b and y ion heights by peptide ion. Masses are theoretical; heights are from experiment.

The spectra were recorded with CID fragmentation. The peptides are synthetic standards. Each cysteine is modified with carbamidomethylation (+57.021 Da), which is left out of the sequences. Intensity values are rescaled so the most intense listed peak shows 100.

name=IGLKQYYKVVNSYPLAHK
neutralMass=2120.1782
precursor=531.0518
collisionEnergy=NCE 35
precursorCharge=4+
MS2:
171.113|1 b_2+
178.108|1 y_3++
189.120|1 y_5+++
243.475|1 y_6+++
270.679|1 b_5++
272.485|1 y_7+++
283.176|13 y_5++
284.172|2 y_2+
284.197|2 b_3+
310.500|1 y_8+++
332.196|1 b_8+++
343.522|1 y_9+++
352.211|1 b_6++
355.209|2 y_3+
364.708|1 y_6++
365.218|1 b_9+++
398.241|1 b_10+++
408.224|1 y_7++
412.292|1 b_4+
419.243|3 y_11+++
433.742|1 b_7++
436.255|1 b_11+++
465.246|12 y_8++
465.266|12 b_12+++
468.293|5 y_4+
473.598|1 y_12+++
519.621|3 b_13+++
540.350|1 b_5+
547.324|6 b_9++
551.971|2 b_14+++
564.314|1 y_10++
565.346|71 y_5+
570.638|1 y_14+++
596.858|4 b_10++
613.337|1 y_15+++
613.345|1 b_16+++
628.362|1 y_11++
651.031|3 y_16+++
653.880|11 b_11++
659.031|4 b_17+++
670.039|6 y_17+++
697.396|100 b_12++
703.414|3 b_6+
709.893|1 y_12++
728.409|1 y_6+
778.927|19 b_13++
791.425|1 y_13++
815.441|1 y_7+
827.454|1 b_14++
855.454|1 y_14++
866.477|3 b_7+
883.996|1 b_15++
919.502|1 y_15++
919.514|1 b_16++
929.484|1 y_8+
988.044|1 b_17++
994.572|1 b_8+
1028.552|1 y_9+
1093.641|1 b_9+
1127.621|1 y_10+
1192.709|1 b_10+
1306.752|1 b_11+
1393.784|1 b_12+
//

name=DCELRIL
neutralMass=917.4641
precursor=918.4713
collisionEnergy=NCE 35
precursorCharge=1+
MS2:
276.065|1 b_2+
401.287|2 y_3+
405.107|4 b_3+
514.371|21 y_4+
518.192|2 b_4+
643.414|2 y_5+
674.293|18 b_5+
787.377|10 b_6+
803.444|100 y_6+
//

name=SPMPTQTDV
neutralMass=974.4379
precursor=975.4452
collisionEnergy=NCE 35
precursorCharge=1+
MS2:
316.133|1 b_3+
334.161|1 y_3+
413.185|1 b_4+
462.219|4 y_4+
514.233|3 b_5+
563.267|1 y_5+
642.292|27 b_6+
660.320|100 y_6+
743.339|8 b_7+
791.360|32 y_7+
858.366|30 b_8+
888.413|3 y_8+
//

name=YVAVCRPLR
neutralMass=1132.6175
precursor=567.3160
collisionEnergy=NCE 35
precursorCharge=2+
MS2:
175.119|37 y_1+
263.139|72 b_2+
271.182|6 y_4++
288.203|8 y_2+
334.176|67 b_3+
351.197|14 y_5++
375.192|4 b_6++
385.256|78 y_3+
400.732|31 y_6++
423.718|5 b_7++
433.245|15 b_4+
436.250|84 y_7++
480.260|19 b_8++
485.784|43 y_8++
541.357|44 y_4+
593.275|6 b_5+
701.388|40 y_5+
749.376|59 b_6+
800.456|21 y_6+
846.429|9 b_7+
871.493|44 y_7+
959.513|100 b_8+
970.561|5 y_8+
//

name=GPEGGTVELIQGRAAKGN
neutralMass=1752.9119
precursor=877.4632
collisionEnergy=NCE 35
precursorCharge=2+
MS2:
284.124|4 b_3+
318.177|10 y_3+
341.146|3 b_4+
389.214|6 y_4+
398.167|4 b_5+
457.762|1 y_9++
460.251|4 y_5+
499.215|4 b_6+
514.304|2 y_10++
598.283|8 b_7+
616.353|11 y_6+
628.359|3 y_12++
673.374|61 y_7+
678.883|8 y_13++
683.360|6 b_14++
707.394|11 y_14++
718.878|28 b_15++
727.326|29 b_8+
735.905|96 y_15++
782.926|99 b_16++
800.426|23 y_16++
801.433|62 y_8+
811.436|100 b_17++
840.410|20 b_9+
848.952|9 y_17++
914.517|45 y_9+
953.494|22 b_10+
1027.601|45 y_10+
1081.552|18 b_11+
1138.574|8 b_12+
1156.643|59 y_11+
1255.712|23 y_12+
1294.675|22 b_13+
1356.759|5 y_13+
1365.712|14 b_14+
1413.781|2 y_14+
1436.749|42 b_15+
1470.802|7 y_15+
1564.844|1 b_16+
1599.845|3 y_16+
1621.866|1 b_17+
//

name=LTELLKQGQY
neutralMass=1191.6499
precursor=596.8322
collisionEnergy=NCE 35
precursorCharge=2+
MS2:
182.081|6 y_1+
215.139|11 b_2+
310.140|5 y_2+
344.182|18 b_3+
367.161|4 y_3+
368.703|1 y_6++
425.245|2 y_7++
442.266|12 b_8++
457.266|34 b_4+
489.766|11 y_8++
495.220|24 y_4+
506.295|45 b_9++
540.290|7 y_9++
570.350|59 b_5+
623.315|100 y_5+
698.445|12 b_6+
736.399|56 y_6+
826.503|11 b_7+
849.483|24 y_7+
883.525|25 b_8+
978.525|29 y_8+
1011.583|23 b_9+
1079.573|2 y_9+
//

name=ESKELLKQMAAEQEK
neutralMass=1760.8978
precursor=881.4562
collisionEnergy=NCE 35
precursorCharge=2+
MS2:
276.155|3 y_2+
345.177|3 b_3+
404.214|11 y_3+
414.745|1 b_7++
467.719|1 y_8++
474.219|9 b_4+
533.257|19 y_4+
544.294|1 b_9++
587.304|12 b_5+
588.308|5 y_10++
604.294|32 y_5+
615.332|1 b_11++
644.850|3 y_11++
675.331|41 y_6+
679.853|4 b_12++
700.388|34 b_6+
709.371|14 y_12++
743.882|10 b_13++
773.419|34 y_13++
806.371|55 y_7+
808.403|27 b_14++
816.935|32 y_14++
828.483|26 b_7+
934.430|66 y_8+
956.541|13 b_8+
1062.525|100 y_9+
1087.582|18 b_9+
1158.619|28 b_10+
1175.609|58 y_10+
1229.656|22 b_11+
1288.693|37 y_11+
1358.698|28 b_12+
1417.736|15 y_12+
1486.757|11 b_13+
1545.830|1 y_13+
1615.800|3 b_14+
1632.863|1 y_14+
//

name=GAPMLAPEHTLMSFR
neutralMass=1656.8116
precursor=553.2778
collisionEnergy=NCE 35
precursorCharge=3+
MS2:
175.119|1 y_1+
205.113|1 y_3++
226.119|1 b_3+
270.634|1 y_4++
322.187|1 y_2+
327.176|1 y_5++
357.159|1 b_4+
409.219|1 y_3+
446.229|1 y_7++
452.721|1 b_9++
470.243|5 b_5+
510.750|100 y_8++
540.260|2 y_4+
541.280|6 b_6+
559.277|8 y_9++
559.787|7 b_11++
594.795|12 y_10++
625.307|1 b_12++
638.333|1 b_7+
651.337|11 y_11++
653.344|1 y_5+
668.823|1 b_13++
716.857|5 y_12++
742.357|1 b_14++
754.392|1 y_6+
765.384|13 y_13++
767.376|1 b_8+
891.451|1 y_7+
904.435|1 b_9+
1005.482|1 b_10+
1020.493|1 y_8+
1117.546|1 y_9+
1118.566|1 b_11+
1188.583|1 y_10+
//

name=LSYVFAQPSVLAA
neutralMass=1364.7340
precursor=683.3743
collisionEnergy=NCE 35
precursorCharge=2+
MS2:
201.123|1 b_2+
274.176|2 y_3+
364.187|2 b_3+
373.245|1 y_4+
460.277|1 y_5+
463.255|8 b_4+
557.329|100 y_6+
610.324|9 b_5+
756.425|11 y_8+
809.419|76 b_7+
903.493|14 y_9+
906.472|2 b_8+
993.504|3 b_9+
1002.562|2 y_10+
1092.572|9 b_10+
1165.625|1 y_11+
1205.656|9 b_11+
1252.657|1 y_12+
1276.694|1 b_12+
//

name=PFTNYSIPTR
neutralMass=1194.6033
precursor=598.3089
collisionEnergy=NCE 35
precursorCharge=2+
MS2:
175.119|2 y_1+
245.128|20 b_2+
276.167|2 y_2+
287.171|1 y_5++
346.176|15 b_3+
373.219|100 y_3+
460.219|10 b_4+
476.248|1 y_8++
486.303|20 y_4+
549.783|3 y_9++
573.336|66 y_5+
623.282|19 b_5+
710.314|8 b_6+
736.399|33 y_6+
823.398|18 b_7+
850.442|33 y_7+
920.451|1 b_8+
951.489|97 y_8+
1021.499|1 b_9+
1098.558|11 y_9+
//